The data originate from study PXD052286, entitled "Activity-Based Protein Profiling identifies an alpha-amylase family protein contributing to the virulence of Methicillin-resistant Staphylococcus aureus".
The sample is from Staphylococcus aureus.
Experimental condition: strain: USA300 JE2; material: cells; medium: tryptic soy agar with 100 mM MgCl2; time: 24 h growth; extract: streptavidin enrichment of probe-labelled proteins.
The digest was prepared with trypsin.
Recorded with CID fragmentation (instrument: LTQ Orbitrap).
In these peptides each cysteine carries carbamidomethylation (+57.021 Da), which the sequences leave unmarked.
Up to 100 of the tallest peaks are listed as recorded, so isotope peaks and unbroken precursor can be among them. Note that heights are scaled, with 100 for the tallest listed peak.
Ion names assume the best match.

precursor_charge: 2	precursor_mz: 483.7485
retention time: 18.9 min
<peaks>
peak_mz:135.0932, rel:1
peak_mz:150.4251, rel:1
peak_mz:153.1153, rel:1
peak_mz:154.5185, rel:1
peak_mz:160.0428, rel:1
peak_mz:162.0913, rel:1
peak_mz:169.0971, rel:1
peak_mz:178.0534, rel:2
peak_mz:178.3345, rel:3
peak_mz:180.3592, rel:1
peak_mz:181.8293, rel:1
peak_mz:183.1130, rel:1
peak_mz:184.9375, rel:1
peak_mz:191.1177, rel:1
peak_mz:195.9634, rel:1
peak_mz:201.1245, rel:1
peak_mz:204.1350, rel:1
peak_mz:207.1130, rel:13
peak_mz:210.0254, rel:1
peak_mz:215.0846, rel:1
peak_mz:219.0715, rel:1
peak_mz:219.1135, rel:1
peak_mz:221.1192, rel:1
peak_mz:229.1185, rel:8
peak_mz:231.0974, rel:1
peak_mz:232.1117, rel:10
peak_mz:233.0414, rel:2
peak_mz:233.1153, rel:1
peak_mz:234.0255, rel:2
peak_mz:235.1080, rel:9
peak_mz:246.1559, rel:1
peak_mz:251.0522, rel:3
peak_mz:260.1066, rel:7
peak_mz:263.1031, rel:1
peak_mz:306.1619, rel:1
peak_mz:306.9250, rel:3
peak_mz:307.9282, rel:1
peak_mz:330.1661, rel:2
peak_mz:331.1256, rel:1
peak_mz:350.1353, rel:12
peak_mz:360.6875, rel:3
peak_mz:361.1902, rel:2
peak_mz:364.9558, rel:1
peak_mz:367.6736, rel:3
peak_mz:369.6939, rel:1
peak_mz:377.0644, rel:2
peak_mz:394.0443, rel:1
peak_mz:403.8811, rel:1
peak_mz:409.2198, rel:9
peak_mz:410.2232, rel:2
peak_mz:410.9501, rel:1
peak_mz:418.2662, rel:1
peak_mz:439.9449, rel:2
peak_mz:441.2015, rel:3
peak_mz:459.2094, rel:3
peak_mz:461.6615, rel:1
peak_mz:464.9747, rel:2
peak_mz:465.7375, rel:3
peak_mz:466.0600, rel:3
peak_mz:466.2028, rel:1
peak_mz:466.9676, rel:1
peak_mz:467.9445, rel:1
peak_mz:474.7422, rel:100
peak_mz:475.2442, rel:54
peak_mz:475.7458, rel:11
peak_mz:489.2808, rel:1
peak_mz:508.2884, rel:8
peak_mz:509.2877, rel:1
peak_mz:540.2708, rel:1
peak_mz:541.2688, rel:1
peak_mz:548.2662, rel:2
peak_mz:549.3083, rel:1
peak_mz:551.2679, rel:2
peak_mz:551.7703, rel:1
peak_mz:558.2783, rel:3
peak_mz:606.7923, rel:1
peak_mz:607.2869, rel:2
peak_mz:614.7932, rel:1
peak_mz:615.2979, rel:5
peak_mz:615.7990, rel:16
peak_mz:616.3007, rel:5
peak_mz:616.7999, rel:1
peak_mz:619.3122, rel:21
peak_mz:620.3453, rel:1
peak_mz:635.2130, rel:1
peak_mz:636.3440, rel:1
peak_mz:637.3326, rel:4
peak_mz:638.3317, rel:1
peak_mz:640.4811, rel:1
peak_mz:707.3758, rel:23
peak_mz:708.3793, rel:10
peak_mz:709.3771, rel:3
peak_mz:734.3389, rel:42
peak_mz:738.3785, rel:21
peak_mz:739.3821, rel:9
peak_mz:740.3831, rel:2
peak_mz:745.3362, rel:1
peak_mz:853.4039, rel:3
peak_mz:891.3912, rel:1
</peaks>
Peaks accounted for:
246.16,y2
409.22,y3
508.29,y4
637.33,y5
738.38,y6
369.69,y6(2+)
853.40,y7
229.12,b2
330.17,b3
459.21,b4
558.28,b5
360.69,y6-H2O(2+)
441.20,b4-H2O
540.27,b5-H2O
201.12,a2
474.74,prec-H2O(2+)
207.11,int. YA-CO
231.10,int. TE
235.11,int. YA
361.19,y6-H2O(2+) M+1
410.22,y3 M+1
475.24,prec-H2O(2+) M+1
475.75,prec-H2O(2+) M+2
509.29,y4 M+1
638.33,y5 M+1
739.38,y6 M+1
740.38,y6 M+2
Suggested sequence: IDTEVYAR
Confidence: 0.99
Runners-up: none
Error: +0.7 ppm | Matched intensity: 54% | Bond coverage: 6 of 7 | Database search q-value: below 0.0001 | Order taken from the database: A7-R8